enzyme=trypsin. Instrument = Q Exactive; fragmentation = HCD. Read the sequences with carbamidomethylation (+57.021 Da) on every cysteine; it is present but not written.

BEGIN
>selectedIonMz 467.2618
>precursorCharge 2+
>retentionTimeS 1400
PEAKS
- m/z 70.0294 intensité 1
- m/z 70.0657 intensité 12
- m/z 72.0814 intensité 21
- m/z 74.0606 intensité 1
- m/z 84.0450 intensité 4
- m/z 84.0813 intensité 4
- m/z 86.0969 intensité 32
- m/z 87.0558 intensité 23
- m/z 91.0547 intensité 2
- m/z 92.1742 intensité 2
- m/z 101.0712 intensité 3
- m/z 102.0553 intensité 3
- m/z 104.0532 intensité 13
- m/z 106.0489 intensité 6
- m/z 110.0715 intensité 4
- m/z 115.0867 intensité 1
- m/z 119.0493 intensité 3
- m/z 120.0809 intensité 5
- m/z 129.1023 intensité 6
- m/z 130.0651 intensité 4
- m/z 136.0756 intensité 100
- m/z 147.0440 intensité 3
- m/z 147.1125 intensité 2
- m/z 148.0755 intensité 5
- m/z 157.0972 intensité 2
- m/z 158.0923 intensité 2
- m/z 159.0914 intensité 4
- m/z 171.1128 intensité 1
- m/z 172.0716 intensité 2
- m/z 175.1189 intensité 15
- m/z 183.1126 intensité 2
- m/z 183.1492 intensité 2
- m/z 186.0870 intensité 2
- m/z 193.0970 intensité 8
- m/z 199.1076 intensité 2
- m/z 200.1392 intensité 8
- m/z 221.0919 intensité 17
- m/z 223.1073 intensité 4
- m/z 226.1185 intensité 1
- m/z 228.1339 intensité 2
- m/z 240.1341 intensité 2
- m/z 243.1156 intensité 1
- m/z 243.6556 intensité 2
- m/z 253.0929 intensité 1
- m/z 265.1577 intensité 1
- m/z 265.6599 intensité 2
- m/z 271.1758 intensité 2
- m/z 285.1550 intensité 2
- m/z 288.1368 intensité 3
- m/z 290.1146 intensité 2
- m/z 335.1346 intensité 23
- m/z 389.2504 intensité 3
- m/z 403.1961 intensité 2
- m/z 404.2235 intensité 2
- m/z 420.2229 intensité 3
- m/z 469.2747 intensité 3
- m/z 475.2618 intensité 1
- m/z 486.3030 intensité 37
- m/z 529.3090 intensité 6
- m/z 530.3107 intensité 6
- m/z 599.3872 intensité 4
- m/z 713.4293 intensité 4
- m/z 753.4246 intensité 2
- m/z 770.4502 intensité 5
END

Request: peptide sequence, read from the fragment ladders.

The precursor m/z of 467.2618 at charge 2+ translates to a neutral mass of 932.509 Da.

In the y series, reading runs from the C-terminus and begins at water plus a proton (19.018):
y1 175.1189: +156.1011 = R
y3 389.2504: +214.1315 = a gap that fits L/I + T (order open)
y4 486.3030: +97.0526 = P
y5 599.3872: +113.0842 = L/I
y6 713.4293: +114.0421 = N
y7 770.4502: +57.0209 = G
Step from the final y ion to the whole peptide (MH+): 163.07 = Y

b-ion ladder, read starting at the N-terminus, from a single proton (1.007):
b2 221.0919: +220.0846 = a gap that fits G + Y (order open)
b3 335.1346: +114.0427 = N

These singly charged ions give only part of the sequence: YGNLP<214.1315>R. L stands for leucine or isoleucine, which have the same mass.

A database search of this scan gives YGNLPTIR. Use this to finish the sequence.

The gap of 214.1315 is TI, calculated 214.132.
Calculated mass 932.508 Da; observed 932.509 Da.

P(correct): 0.99
Explained peaks:
70.0657: Imm-P
74.0606: Imm-T
86.0969: Imm-L/I
87.0558: Imm-N
136.0756: Imm-Y
158.0923: y1-NH3
171.1128: internal-PT-CO
172.0716: internal-GN
175.1189: y1
193.0970: a2
199.1076: internal-PT
200.1392: internal-NL-CO
221.0919: b2
228.1339: internal-NL
243.6556: y4++
271.1758: y2-NH3
285.1550: internal-GNL
335.1346: b3
389.2504: y3
469.2747: y4-NH3
486.3030: y4
599.3872: y5
713.4293: y6
753.4246: y7-NH3
770.4502: y7